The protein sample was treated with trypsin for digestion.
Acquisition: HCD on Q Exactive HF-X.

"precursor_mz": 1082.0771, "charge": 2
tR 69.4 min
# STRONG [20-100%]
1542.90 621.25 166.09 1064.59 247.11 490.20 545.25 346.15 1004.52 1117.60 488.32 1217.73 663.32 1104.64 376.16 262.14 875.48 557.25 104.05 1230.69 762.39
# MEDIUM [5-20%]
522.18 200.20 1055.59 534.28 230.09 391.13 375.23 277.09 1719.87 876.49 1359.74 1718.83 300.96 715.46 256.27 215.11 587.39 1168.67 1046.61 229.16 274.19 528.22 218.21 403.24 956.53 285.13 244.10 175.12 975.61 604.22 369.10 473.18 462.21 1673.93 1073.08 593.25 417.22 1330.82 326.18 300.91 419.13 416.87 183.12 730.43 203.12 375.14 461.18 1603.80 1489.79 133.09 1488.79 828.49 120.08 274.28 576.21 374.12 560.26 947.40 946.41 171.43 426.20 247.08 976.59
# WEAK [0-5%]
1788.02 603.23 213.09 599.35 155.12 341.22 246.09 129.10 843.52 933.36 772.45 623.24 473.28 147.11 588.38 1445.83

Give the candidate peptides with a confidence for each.
VM[+15.9949]ENMPDIIEFIQVLIDK (high, 99%)

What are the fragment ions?
ion	m/z
imm. M	104.05
imm. F	120.08
y1-H2O	129.10
y1	147.11
b2-CH4SO	183.12
b2	247.11
y2	262.14
internal-PDI	326.18
internal-IQV	341.22
internal-ENM	375.14
y3	375.23
b3	376.16
internal-M[+15.9949]EN	391.13
b4-CH4SO	426.20
a4	462.21
b4-NH3	473.18
y4	488.32
b4	490.20
internal-M[+15.9949]ENM	522.18
b5-CH4SO	557.25
y5	587.39
a5	593.25
b5-H2O	603.23
b5-NH3	604.22
b5	621.25
b8	946.41
y8	975.61
y9	1104.64
y10	1217.73
y11	1330.82
y13	1542.90
y14	1673.93
Looks chimeric with: VDMVDDEELLELVEMEVR/2 at m/z 1082.03, with y1 175.12, b2 215.11, y2 274.19, b3 346.15, y3 403.24, y4 534.28, y5 663.32, y6 762.39, y7 875.48, b8 933.36, y8 1004.52, y9 1117.60, y10 1230.69, y11 1359.74, y13 1603.80, y14 1718.83